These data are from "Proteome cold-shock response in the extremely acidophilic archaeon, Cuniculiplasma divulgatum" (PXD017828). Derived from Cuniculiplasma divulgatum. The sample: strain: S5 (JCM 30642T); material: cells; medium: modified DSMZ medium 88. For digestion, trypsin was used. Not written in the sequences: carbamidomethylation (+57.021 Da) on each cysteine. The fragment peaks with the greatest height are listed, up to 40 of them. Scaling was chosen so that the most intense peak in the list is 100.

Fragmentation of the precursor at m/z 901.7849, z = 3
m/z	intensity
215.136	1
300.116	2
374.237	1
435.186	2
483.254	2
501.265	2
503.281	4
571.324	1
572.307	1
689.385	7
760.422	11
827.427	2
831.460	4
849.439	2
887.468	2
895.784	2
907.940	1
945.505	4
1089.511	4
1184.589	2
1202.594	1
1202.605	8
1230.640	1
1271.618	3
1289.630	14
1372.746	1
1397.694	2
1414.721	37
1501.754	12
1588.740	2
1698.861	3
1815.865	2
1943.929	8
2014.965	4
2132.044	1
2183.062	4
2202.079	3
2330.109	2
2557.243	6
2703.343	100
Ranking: {"ATGASIASSVDELSPSDLGNAASVEQVK": "99%"}
Mods: none
Molecular formula: C112H187N31O46
Mass error: +3.0 ppm
Bonds covered: 14 of 27
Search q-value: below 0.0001
Order taken from the database: A1-I6, S8-E12, P15-S16, L18-G19, S23-V24, Q26-V27
Annotation: 374.237 is y3 | 503.281 is y4 | 689.385 is y6 | 760.422 is y7 | 831.460 is y8 | 945.505 is y9 | 1230.640 is y12 | 1414.721 is y14 | 1501.754 is y15 | 2132.044 is y21 | 501.265 is b6 | 572.307 is b7 | 1089.511 is b12 | 1202.594 is b13 | 1289.630 is b14 | 1588.740 is b17 | 1943.929 is b21 | 2014.965 is b22 | 2330.109 is b25 | 2557.243 is b27 | 1397.694 is y14-NH3 | 483.254 is b6-H2O | 827.427 is b10-H2O | 1184.589 is b13-H2O | 1271.618 is b14-H2O | 2183.062 is b24-H2O | 895.784 is precursor-H2O 3+ | 2703.343 is precursor